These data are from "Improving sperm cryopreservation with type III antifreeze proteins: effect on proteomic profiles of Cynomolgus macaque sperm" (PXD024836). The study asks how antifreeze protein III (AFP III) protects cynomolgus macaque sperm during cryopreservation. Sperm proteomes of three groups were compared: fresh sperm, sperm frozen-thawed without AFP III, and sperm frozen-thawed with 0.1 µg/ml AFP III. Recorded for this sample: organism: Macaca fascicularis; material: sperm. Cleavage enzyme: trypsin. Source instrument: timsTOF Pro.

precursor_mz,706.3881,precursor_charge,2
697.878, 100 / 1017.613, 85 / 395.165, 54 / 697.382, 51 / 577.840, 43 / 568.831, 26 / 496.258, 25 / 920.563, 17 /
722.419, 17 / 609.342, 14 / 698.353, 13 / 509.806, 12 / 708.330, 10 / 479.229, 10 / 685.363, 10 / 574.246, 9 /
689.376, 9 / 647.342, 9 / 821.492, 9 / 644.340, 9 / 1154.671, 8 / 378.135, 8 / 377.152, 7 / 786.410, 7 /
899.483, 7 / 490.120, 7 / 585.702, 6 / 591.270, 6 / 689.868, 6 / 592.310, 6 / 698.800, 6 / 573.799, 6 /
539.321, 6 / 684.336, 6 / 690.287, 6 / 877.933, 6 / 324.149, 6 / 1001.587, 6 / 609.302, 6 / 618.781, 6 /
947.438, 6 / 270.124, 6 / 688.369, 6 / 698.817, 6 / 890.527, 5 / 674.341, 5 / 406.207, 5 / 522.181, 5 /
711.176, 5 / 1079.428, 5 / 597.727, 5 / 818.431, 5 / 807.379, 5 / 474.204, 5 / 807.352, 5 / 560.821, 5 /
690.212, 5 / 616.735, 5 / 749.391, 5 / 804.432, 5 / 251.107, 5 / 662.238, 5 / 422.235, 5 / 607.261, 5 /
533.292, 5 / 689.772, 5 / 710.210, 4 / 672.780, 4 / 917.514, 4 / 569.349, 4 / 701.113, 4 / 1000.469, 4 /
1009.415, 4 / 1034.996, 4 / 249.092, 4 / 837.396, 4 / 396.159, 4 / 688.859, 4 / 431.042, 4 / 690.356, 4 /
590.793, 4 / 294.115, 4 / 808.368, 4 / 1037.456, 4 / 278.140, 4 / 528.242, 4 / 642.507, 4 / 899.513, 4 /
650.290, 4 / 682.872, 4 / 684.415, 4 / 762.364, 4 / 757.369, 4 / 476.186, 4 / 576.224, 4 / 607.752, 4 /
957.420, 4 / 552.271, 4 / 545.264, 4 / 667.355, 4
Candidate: QEHPVVLLPSHR, probability 99%
Modified residues: none; Molecular formula: C63H102N20O17; Share of listed intensity explained: 54%; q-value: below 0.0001; Termini: one end was not made by the enzyme
What each peak is: 377.152 (b3-18) | 378.135 (b3-17) | 395.165 (b3) | 474.204 (b4-18) | 479.229 (y4-17) | 496.258 (y4) | 568.831 (y10-18(2+)) | 577.840 (y10(2+)) | 592.310 (y5-17) | 609.342 (y5) | 690.356 (b6) | 697.382 (prec-18(2+)) | 697.878 (prec-17(2+)) | 722.419 (y6) | 786.410 (b7-17) | 821.492 (y7) | 899.483 (b8-17) | 920.563 (y8) | 1017.613 (y9) | 1154.671 (y10)